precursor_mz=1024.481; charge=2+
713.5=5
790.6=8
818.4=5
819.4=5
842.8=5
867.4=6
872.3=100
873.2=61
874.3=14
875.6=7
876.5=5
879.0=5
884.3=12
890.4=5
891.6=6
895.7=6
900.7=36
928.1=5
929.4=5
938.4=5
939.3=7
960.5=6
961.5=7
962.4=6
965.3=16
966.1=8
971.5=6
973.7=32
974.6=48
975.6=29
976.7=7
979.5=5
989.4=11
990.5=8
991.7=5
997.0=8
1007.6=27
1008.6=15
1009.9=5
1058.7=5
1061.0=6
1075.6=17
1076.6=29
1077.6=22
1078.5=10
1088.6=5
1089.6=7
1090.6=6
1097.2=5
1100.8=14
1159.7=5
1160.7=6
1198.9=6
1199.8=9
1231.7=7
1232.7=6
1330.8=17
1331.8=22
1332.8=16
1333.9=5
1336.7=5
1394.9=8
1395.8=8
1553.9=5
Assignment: HMDLSAYAADPYPNDLVR (good)
Modifications: none
Monoisotopic mass: 2046.9469 Da
Backbone bonds with an ion: 4 of 17
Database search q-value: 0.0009
Source protein: Uncharacterized protein (CHLRE_09g396438v5, A0A2K3DEL6)
Location: 291-308
Observed mass: 2046.947 Da
Peak annotations:
* 713.5 = y6
* 973.7 = y8
* 1088.6 = y9
* 818.4 = b7
* 960.5 = b9
* 1075.6 = b10

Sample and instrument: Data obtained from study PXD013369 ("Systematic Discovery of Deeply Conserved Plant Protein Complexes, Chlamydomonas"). The biological source of the sample is Chlamydomonas reinhardtii. The protease used was trypsin. Fragment masses are of low resolution, good to about 0.5 m/z.